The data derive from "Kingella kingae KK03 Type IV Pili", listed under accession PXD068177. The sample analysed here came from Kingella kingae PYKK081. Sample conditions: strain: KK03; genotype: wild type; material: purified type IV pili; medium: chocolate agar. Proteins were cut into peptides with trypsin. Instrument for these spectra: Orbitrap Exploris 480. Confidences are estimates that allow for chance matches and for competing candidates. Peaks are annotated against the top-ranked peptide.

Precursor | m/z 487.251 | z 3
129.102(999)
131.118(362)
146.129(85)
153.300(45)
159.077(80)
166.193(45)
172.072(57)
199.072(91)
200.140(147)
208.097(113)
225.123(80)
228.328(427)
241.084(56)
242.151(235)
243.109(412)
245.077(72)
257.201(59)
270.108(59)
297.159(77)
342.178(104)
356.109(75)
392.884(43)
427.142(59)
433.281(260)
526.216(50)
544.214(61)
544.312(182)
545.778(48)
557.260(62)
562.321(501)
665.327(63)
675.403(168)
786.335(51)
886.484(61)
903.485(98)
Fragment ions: 129.102 y1-18, 562.321 y5, 433.281 y4, 242.151 b2, 544.312 y5-18, 675.403 y6, 342.178 int NNI, 903.485 y8, 225.123 b2-17, 665.327 y12-17^2, 557.260 b5
Best hit: LQEDANNIESAKK (strong)
Modifications: none | Molecular formula: C60H102N18O24 | Calculated monoisotopic mass: 1458.7314 Da | Backbone bonds with an ion: 5 of 12 | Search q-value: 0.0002 | From protein: Cytolysin RtxA (rtxA, A1YKW7) | Location: 77-89 | Species: Kingella kingae | Neutral mass: 1458.731 Da | Residues the ladder does not order: L1-Q2, E3-A5, S10-K13